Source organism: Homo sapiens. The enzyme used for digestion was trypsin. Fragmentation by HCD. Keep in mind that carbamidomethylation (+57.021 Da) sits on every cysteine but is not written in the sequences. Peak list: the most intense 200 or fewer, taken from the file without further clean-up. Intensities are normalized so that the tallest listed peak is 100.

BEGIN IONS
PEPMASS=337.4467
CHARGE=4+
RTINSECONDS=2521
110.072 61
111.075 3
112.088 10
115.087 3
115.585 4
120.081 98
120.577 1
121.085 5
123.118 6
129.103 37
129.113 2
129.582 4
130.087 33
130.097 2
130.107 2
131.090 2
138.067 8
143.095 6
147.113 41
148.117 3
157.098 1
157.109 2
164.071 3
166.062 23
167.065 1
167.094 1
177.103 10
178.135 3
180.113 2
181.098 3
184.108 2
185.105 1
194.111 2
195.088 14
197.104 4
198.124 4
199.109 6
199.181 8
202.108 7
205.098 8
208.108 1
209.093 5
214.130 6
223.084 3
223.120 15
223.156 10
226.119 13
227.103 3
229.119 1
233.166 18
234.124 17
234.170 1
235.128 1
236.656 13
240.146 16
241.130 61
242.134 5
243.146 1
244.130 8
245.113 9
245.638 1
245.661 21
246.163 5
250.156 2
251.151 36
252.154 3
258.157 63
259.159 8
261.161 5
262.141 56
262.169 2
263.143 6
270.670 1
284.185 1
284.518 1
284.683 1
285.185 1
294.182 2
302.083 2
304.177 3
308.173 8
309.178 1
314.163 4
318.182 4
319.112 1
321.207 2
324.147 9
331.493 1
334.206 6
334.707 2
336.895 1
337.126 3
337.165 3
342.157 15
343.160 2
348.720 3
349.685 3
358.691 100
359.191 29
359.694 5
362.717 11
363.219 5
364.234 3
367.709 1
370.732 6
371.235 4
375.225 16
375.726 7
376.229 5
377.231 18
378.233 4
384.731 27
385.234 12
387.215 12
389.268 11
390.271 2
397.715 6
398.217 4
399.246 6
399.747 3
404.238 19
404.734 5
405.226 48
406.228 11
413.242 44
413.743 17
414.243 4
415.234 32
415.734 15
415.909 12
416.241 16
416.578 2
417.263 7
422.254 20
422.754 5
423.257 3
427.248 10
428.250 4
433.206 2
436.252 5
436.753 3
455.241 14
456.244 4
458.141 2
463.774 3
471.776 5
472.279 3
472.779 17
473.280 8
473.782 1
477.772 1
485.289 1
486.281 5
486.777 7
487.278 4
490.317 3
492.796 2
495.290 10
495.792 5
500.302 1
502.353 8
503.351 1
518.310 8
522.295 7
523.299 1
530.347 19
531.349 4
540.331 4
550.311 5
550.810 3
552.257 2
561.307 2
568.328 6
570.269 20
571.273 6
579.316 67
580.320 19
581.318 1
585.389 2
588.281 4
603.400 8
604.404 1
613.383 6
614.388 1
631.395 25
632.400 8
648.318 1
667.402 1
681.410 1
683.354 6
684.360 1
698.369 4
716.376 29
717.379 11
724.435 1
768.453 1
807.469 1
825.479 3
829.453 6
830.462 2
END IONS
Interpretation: TRFIIHGFIDK (prob. 70%); alternatively TRFIIHGFLDK (prob. 30%)
Ion assignments for the first candidate: y(1) 147.113 | y(2) 262.141 | y(3) 375.225 | y(4) 522.295 | y(5) 579.316 | y(6) 716.376 | y(6) 2+ 358.691 | y(7) 829.453 | y(7) 2+ 415.234 | y(8) 2+ 471.776 | y(10) 3+ 415.909 | b(2) 258.157 | b(2) 2+ 129.582 | b(3) 405.226 | b(4) 518.310 | b(5) 631.395 | b(6) 768.453 | b(6) 2+ 384.731 | b(7) 825.479 | b(7) 2+ 413.242 | b(8) 2+ 486.777 | y(1)-H2O 129.103 | y(1)-NH3 130.087 | y(2)-H2O 244.130 | y(2)-NH3 245.113 | y(5)-H2O 561.307 | y(6)-H2O 698.369 | y(6)-H2O 2+ 349.685 | b(2)-H2O 240.146 | b(2)-NH3 241.130 | b(2)-H2O 2+ 120.577 | b(3)-H2O 387.215 | b(3)-H2O 2+ 194.111 | b(4)-H2O 500.302 | b(5)-H2O 613.383 | b(7)-H2O 807.469 | b(7)-H2O 2+ 404.238 | b(8)-H2O 2+ 477.772 | a(3) 377.231 | a(4) 490.317 | a(5) 603.400 | int. HG-CO 167.094 | int. GF-CO 177.103 | int. HG 195.088 | int. GF 205.098 | int. IH-CO 223.156 | int. ID 229.119 | int. FI-CO 233.166 | int. IH 251.151 | int. FI 261.161 | int. RF 304.177 | int. IHG 308.173 | int. GFI 318.182 | int. HGF 342.157 | int. IIH 364.234 | int. RFI 417.263 | int. IHGF 455.241 | int. RFII 530.347 | H immonium 110.072 | R-NH3 immonium 112.088 | F immonium 120.081 | R immonium 129.113 | H immonium isotope 111.075 | F immonium isotope 121.085 | y(1)-NH3 isotope 131.090 | y(1) isotope 148.117 | int. FI-CO isotope 234.170 | b(2)-NH3 isotope 242.134 | int. IH isotope 252.154 | b(2) isotope 259.159 | y(2) isotope 263.143 | int. IHG isotope 309.178 | int. HGF isotope 343.160 | y(6) 2+ isotope 359.191 | y(6) 2+ 2nd isotope 359.694 | y(3) isotope 376.229 | a(3) isotope 378.233 | b(6) 2+ isotope 385.234 | b(3) isotope 406.228 | b(7) 2+ isotope 413.743 | b(7) 2+ 2nd isotope 414.243 | y(7) 2+ isotope 415.734 | y(10) 3+ isotope 416.241 | y(10) 3+ 2nd isotope 416.578 | int. IHGF isotope 456.244 | y(8) 2+ isotope 472.279 | b(8) 2+ isotope 487.278 | y(4) isotope 523.299 | int. RFII isotope 531.349 | y(5) isotope 580.320 | y(5) 2nd isotope 581.318 | a(5) isotope 604.404 | b(5)-H2O isotope 614.388 | b(5) isotope 632.400 | y(6) isotope 717.379 | y(7) isotope 830.462